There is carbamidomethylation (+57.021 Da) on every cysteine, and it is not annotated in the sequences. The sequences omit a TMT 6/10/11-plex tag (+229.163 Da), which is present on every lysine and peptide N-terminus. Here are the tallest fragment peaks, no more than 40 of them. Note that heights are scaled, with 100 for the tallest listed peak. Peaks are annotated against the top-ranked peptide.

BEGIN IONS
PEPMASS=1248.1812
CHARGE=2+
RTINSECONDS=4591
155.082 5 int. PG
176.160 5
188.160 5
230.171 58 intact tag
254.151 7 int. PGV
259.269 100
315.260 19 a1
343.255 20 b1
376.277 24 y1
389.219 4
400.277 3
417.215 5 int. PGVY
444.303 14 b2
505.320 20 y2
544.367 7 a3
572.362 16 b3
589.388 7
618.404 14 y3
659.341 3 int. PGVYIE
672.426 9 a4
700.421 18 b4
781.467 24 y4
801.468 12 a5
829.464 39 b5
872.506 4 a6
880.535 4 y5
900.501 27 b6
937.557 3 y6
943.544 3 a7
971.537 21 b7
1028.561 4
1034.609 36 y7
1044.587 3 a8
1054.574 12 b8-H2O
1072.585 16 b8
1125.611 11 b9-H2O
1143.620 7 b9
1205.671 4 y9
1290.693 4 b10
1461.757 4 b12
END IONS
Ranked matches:
1) ITQQEAATAFGNPGVYIEK (0.99)
PTMs: only the fixed ones; Calculated monoisotopic mass: 2494.3473 Da; Error: +0.2 ppm; Share of listed intensity explained: 79%; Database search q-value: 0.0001; Protein: Biotin carboxylase 1 (accC1, P49787); Location: 183-201; Species: Bacillus subtilis

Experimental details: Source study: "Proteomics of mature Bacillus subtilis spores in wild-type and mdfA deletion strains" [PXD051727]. The sample analysed here came from Bacillus subtilis PY79. The sample: strain: PY79; material: mature spores; extract: high pH reversed-phase peptide fraction; fraction: 5. Peptides were produced with trypsin as the protease. Measurements were performed with Orbitrap Fusion as the instrument.